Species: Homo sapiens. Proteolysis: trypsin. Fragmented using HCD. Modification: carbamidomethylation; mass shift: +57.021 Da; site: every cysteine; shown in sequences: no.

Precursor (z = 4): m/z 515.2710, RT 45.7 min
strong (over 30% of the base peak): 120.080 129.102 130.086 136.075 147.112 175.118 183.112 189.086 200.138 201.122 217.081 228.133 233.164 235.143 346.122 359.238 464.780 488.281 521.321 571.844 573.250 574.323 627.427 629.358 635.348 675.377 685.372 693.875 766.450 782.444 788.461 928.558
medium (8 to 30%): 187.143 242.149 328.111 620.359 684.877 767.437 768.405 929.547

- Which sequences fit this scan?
  NLSEEVEN(+0.98)TISVDRPVKK (secure, 99%)

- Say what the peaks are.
  147.112 [y1] | 627.427 [y5] | 928.558 [y8] | 464.780 [y8++] | 521.321 [y9++] | 571.844 [y10++] | 629.358 [y11++] | 693.875 [y12++] | 228.133 [b2] | 573.250 [b5] | 129.102 [y1-H2O] | 130.086 [y1-NH3] | 620.359 [y11-H2O++] | 684.877 [y12-H2O++] | 685.372 [y12-NH3++] | 200.138 [a2] | 328.111 [SEE-H2O internal] | 346.122 [SEE internal]